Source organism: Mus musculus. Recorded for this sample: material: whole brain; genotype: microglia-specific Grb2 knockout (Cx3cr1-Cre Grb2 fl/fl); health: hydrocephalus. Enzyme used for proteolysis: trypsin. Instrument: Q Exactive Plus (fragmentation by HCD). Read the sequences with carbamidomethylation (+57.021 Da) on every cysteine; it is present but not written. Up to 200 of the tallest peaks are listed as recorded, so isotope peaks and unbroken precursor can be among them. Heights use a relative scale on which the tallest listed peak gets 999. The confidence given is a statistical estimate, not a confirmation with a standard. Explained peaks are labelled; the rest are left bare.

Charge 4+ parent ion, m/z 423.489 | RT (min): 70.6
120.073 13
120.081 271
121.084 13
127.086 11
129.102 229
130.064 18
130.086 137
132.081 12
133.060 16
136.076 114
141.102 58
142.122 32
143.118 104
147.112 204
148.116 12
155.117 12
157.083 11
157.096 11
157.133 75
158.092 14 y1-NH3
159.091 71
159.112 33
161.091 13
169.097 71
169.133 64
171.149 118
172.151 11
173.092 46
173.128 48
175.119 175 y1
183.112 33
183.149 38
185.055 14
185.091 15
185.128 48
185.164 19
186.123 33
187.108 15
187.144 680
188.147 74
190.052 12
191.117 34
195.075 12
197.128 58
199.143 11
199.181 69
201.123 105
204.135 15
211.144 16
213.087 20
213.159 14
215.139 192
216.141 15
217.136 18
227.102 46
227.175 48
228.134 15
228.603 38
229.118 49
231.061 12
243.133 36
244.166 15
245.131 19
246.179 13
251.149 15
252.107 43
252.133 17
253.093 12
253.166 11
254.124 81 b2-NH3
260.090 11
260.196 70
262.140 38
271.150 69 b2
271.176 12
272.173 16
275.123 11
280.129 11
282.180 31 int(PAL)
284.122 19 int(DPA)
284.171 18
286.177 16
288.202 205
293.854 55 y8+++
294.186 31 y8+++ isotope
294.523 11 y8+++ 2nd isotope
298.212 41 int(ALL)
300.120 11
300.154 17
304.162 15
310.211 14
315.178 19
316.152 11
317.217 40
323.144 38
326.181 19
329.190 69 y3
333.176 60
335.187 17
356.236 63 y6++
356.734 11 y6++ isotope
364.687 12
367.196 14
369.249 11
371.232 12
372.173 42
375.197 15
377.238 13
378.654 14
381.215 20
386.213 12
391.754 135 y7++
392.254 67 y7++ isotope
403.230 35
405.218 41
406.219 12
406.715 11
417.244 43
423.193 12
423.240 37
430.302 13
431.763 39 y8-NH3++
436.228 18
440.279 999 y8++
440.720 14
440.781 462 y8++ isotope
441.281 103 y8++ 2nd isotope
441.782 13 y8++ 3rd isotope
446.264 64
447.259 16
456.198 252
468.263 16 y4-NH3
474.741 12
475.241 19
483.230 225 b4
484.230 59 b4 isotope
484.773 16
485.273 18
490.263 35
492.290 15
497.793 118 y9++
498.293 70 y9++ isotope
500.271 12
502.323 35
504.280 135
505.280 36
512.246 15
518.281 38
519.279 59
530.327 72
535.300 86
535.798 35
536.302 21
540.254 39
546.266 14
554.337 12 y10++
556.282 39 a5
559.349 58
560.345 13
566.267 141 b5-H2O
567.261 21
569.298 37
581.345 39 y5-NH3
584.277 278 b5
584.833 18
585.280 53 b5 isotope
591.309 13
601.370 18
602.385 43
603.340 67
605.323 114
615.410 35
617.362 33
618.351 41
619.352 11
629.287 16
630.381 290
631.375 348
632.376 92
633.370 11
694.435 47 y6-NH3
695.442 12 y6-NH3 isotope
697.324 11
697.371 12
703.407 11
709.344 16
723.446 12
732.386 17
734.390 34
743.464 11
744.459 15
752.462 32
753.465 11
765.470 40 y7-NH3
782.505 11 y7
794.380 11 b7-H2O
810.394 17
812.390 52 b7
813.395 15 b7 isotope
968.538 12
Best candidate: NRPDTLDPALLRPGR
Confidence in the match: high
Formula: C72H123N25O22 | Theoretical neutral mass: 1689.9275 Da | Bonds covered: 9 of 14 | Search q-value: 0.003 | Source protein: 26S proteasome regulatory subunit 10B (Psmc6, P62334) | Residues the ladder does not order: N1-R2, P3-D4, L10-R12, P13-G14